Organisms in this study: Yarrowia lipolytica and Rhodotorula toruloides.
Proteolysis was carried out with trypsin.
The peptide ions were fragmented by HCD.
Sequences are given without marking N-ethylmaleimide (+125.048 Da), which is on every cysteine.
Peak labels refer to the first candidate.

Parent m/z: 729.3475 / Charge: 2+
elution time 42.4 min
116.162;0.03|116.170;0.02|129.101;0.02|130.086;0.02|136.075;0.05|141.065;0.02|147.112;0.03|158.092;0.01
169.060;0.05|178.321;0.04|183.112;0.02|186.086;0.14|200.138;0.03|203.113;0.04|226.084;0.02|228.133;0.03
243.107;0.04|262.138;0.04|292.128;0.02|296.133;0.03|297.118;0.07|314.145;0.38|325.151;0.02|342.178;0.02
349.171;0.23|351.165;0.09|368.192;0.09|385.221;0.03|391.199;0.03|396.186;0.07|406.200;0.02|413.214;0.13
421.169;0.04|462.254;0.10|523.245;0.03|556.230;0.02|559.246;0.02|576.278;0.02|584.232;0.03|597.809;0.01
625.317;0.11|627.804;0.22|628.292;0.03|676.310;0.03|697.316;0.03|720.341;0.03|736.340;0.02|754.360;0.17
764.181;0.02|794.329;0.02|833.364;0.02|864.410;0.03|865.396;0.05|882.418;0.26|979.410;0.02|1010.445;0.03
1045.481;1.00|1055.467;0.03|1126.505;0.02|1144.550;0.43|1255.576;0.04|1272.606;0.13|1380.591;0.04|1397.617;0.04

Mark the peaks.
  129.101 y1-H2O
  130.086 y1-NH3
  136.075 immonium Y
  147.112 y1
  158.092 a2
  169.060 b2-NH3
  186.086 b2
  200.138 internal-QV-CO
  228.133 internal-QV
  243.107 internal-NQ
  262.138 y2
  292.128 internal-YQ
  296.133 b3-H2O
  297.118 b3-NH3
  314.145 b3
  342.178 internal-NQV
  349.171 y3
  385.221 a4
  391.199 internal-QVY
  396.186 b4-NH3
  413.214 b4
  421.169 internal-YQE
  462.254 y4
  523.245 y8++
  559.246 b5-NH3
  576.278 b5
  584.232 internal-YQEY
  625.317 y5
  627.804 y10-H2O++
  628.292 y10-NH3++
  720.341 parent-H2O++
  754.360 y6
  864.410 y7-H2O
  865.396 y7-NH3
  882.418 y7
  979.410 b8-NH3
  1045.481 y8
  1144.550 y9
  1255.576 y10-NH3
  1272.606 y10

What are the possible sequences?
ANQVYQEYISDK
Chance of being right: 99%
Alternative assignments: nothing close

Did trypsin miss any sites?
It has none.

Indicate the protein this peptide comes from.
DNA/RNA-binding protein Kin17 containing protein (Rt10032_c12g4823, A0A511KLQ5, Rhodotorula toruloides), residues 424 to 435; it is shared, with other genes numbering 3.

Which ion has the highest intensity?
m/z 1045.481, ion y8, the last 8 residues (YQEYISDK), charge 1+.